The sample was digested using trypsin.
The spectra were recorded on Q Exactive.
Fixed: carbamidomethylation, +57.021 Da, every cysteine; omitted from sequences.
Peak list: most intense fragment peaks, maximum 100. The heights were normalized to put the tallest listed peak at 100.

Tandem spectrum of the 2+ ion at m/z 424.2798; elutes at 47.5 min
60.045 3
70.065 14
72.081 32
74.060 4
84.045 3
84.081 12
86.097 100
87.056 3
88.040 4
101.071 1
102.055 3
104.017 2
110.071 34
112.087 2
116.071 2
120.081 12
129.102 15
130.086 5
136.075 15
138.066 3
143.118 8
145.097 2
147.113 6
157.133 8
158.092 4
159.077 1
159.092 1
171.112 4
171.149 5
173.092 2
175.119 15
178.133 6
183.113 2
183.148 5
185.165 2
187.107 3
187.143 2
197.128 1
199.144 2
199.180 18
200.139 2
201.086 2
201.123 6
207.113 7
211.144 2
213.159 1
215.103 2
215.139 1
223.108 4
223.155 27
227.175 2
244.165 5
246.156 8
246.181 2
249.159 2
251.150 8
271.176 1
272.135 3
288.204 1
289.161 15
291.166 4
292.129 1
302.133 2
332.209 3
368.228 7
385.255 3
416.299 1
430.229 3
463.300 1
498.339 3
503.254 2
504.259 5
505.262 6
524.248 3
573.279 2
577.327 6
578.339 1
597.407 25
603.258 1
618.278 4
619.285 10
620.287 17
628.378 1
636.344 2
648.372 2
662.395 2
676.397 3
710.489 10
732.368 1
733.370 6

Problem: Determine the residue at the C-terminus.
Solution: Arginine, symbol R.

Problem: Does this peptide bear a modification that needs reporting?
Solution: Modifications to report: none.

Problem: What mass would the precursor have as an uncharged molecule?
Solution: 846.545 Da, calculated as (m/z − 1.00728) × 2.

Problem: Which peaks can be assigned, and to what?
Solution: [(175.119, "y1"), (288.204, "y2"), (385.255, "y3"), (498.339, "y4"), (597.407, "y5"), (710.489, "y6"), (251.150, "b2"), (463.300, "b4"), (158.092, "y1-NH3"), (271.176, "y2-NH3"), (368.228, "y3-NH3"), (332.209, "b3-H2O"), (223.155, "a2"), (183.148, "int LP-CO"), (185.165, "int IV-CO"), (211.144, "int LP"), (213.159, "int IV"), (70.065, "imm(P)"), (72.081, "imm(V)"), (86.097, "imm(L/I)"), (110.071, "imm(H)"), (112.087, "imm(R-NH3)")]

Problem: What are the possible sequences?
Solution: HIVLPIR (very high, 99%)

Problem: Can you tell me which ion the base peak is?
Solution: m/z 86.097 is identified as imm(L/I), representing the immonium ion of leucine or isoleucine.

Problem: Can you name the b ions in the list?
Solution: b2 and b4.

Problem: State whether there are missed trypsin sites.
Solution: Missed sites: 0.